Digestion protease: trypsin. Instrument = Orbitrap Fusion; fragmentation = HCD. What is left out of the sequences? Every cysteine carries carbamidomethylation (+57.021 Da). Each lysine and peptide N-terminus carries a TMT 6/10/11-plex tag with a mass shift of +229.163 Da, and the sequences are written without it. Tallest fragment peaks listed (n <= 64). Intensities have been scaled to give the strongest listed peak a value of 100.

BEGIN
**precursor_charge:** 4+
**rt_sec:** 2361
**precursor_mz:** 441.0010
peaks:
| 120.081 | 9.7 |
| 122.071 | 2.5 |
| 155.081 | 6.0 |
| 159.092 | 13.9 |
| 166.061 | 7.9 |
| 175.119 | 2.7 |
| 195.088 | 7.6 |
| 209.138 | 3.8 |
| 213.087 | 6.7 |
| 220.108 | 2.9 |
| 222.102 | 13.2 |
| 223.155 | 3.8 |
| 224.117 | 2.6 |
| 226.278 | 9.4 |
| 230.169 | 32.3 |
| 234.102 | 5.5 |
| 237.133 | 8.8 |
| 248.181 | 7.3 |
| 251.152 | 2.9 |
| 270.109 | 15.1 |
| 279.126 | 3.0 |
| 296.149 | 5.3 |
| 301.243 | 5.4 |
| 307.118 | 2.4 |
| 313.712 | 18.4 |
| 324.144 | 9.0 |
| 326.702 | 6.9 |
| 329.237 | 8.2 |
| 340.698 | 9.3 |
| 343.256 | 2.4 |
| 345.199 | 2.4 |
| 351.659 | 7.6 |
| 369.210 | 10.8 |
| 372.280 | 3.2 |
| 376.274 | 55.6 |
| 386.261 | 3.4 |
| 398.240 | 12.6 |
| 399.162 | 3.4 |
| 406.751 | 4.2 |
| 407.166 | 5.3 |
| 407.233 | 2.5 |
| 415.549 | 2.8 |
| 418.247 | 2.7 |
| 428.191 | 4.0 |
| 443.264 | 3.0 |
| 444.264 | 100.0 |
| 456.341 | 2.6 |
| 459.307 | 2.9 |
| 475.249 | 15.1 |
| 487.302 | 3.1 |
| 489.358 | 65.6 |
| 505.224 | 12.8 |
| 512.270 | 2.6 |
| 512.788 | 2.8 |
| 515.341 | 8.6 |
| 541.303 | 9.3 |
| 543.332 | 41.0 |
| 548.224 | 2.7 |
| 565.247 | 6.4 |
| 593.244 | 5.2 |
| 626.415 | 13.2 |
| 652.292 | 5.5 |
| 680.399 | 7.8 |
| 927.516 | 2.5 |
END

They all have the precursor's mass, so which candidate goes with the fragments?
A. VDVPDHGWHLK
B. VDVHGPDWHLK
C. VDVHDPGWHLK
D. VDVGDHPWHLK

Answer: B

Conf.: 99%
Peak labels: internal-GP (155.081); imm. W (159.092); internal-HG (195.088); internal-VH-CO (209.138); internal-PD (213.087); intact tag (230.169); internal-VH (237.133); internal-GPD (270.109); internal-WH-CO (296.149); a1 (301.243); y3 2+ (313.712); internal-WH (324.144); b1 (329.237); b4 2+ (340.698); b5 2+ (369.210); y1 (376.274); y4-NH3 2+ (398.240); internal-PDW (399.162); y4 2+ (406.751); internal-HGPD (407.166); b2 (444.264); b7 2+ (475.249); y2 (489.358); y6 2+ (512.788); a3 (515.341); y7 2+ (541.303); b3 (543.332); y3 (626.415); y5 (927.516)